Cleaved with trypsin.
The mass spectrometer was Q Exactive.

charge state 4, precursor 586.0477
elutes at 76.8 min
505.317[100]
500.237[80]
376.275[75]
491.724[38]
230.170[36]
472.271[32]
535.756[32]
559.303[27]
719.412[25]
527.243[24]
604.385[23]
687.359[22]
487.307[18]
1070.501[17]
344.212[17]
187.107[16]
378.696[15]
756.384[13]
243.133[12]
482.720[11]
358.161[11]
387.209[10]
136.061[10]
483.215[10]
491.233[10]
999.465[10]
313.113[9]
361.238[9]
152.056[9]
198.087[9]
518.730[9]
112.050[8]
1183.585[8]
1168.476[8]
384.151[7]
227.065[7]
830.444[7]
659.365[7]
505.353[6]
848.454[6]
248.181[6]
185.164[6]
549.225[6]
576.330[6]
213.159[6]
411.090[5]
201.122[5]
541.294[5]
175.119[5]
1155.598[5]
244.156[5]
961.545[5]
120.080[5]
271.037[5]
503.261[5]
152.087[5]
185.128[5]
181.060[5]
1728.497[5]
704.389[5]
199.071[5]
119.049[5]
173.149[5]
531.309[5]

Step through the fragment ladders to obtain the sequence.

Charge 4+ and m/z 586.0477 put the neutral mass of the precursor at 2340.162 Da.

With water plus a proton (19.018) as the starting point, the y ladder from the C-terminus reads:
y1 376.275: +357.257 = K(+229.16)
y2 505.317: +129.042 = E
y3 604.385: +99.068 = V
y4 719.412: +115.027 = D
y5 848.454: +129.042 = E
y6 961.545: +113.091 = L/I
Between the last y ion and the whole peptide (MH+): 1379.62 = an unresolved gap

b series, N-terminal end first, starting from the mass of a proton (1.007):
b1 344.212: +343.205 = N with the terminal +229.16
b2 472.271: +128.059 = Q
b3 559.303: +87.032 = S
b4 687.359: +128.056 = Q
b? 1168.476: +481.117 = an unresolved gap

Given the precursor mass, the b ion at 1168.476 and the y ion at 961.545 break bonds that are 212.16 apart: a gap (could be L/I + V, in either order)

Result: [+229.1629]-NQSQ[481.117][212.16]LEDVEK[+229.1629], incomplete where a mass is shown. I and L are not distinguished.

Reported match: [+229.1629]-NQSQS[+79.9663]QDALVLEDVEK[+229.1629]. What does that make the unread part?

S[+79.9663]QDA accounts for the 481.117 gap (calc. 481.121).
LV accounts for the 212.16 gap (calc. 212.152).
Total: 2340.162 Da calculated, 2340.162 Da from the precursor.

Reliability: near certain
Peak identities: int(AL) 185.128 | int(LV-CO) 185.164 | int(LV) 213.159 | intact tag 230.170 | int(LE) 243.133 | y(2)-H2O++ 244.156 | b(1) 344.212 | int(LED) 358.161 | y(1) 376.275 | int(S[+79.9663]QD) 411.090 | b(2) 472.271 | y(2)-H2O 487.307 | y(2) 505.317 | a(3) 531.309 | b(3)-H2O 541.294 | b(3) 559.303 | y(3) 604.385 | a(4) 659.365 | b(4) 687.359 | y(4) 719.412 | b(5)-H3PO4 756.384 | y(5)-H2O 830.444 | y(5) 848.454 | y(6) 961.545 | b(8)-H3PO4 1070.501 | b(8) 1168.476 | b(9)-H3PO4 1183.585